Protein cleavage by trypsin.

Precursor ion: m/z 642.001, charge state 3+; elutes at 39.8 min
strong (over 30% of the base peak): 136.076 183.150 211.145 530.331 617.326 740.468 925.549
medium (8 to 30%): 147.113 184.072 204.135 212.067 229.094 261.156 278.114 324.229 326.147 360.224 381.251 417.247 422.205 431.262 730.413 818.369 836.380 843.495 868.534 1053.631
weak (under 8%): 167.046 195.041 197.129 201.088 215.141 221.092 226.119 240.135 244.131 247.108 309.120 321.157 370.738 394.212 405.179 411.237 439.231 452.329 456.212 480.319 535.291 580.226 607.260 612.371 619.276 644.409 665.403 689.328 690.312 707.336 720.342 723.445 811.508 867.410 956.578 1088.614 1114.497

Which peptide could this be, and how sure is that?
{"QKTDYAEYGGAPLLGVNK": "very high"}

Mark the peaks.
136.076 immonium Y; 147.113 y1; 183.150 int. PL-CO; 201.088 int. AE; 211.145 int. PL; 221.092 int. YG; 226.119 int. GAP; 240.135 b2-NH3; 244.131 y2-NH3; 261.156 y2; 278.114 int. YGG; 324.229 int. PLL; 360.224 y3; 370.738 y7++; 381.251 int. PLLG; 417.247 y4; 456.212 b4-NH3; 480.319 int. PLLGV; 530.331 y5; 619.276 b5-NH3; 689.328 b6-H2O; 690.312 b6-NH3; 707.336 b6; 723.445 y7-NH3; 740.468 y7; 811.508 y8; 818.369 b7-H2O; 836.380 b7; 868.534 y9; 925.549 y10; 1088.614 y11

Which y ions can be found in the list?
y1, y2, y3, y4, y5, y7, y8, y9, y10 and y11.